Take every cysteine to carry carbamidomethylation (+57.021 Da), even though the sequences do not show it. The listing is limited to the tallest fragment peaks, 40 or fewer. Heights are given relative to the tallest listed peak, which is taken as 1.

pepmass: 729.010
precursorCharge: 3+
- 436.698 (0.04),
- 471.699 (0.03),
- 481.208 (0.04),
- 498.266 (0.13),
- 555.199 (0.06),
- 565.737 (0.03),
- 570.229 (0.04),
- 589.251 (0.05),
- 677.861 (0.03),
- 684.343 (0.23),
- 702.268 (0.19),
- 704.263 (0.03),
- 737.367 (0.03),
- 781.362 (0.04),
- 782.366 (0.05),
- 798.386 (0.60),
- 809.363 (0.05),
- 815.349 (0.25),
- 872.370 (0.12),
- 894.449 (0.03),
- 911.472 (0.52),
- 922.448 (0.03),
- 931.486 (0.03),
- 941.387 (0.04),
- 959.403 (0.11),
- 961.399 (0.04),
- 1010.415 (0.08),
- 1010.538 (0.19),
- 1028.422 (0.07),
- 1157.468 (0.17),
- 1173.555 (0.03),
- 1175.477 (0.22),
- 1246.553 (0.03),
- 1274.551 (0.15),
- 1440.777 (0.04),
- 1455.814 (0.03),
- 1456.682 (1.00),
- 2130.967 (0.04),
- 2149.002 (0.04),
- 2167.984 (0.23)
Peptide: HCQEFLGSSEVINWK[hydroxyisobutyryl]QH - fairly high
Elemental formula: C96H141N27O30S | Explained intensity: 62% | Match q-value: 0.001 | Organism: Mus musculus | Termini: one end was not made by the enzyme
Ions assigned:
471.699,b8-NH3++
498.266,y3
555.199,b4
684.343,y4
702.268,b5
781.362,y5-NH3
798.386,y5
815.349,b6
872.370,b7
894.449,y6-NH3
911.472,y6
941.387,b8-H2O
959.403,b8
1010.538,y7
1028.422,b9-H2O
1157.468,b10-H2O
1175.477,b10
1246.553,a11
1274.551,b11

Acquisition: The analysed material came from Mus musculus. Sample conditions: material: kidney. Digestion protease: trypsin. The experiment used timsTOF Pro as its mass spectrometer. Peaks come from MaxQuant's processed lists, in which most multiply charged fragments are given as 1+.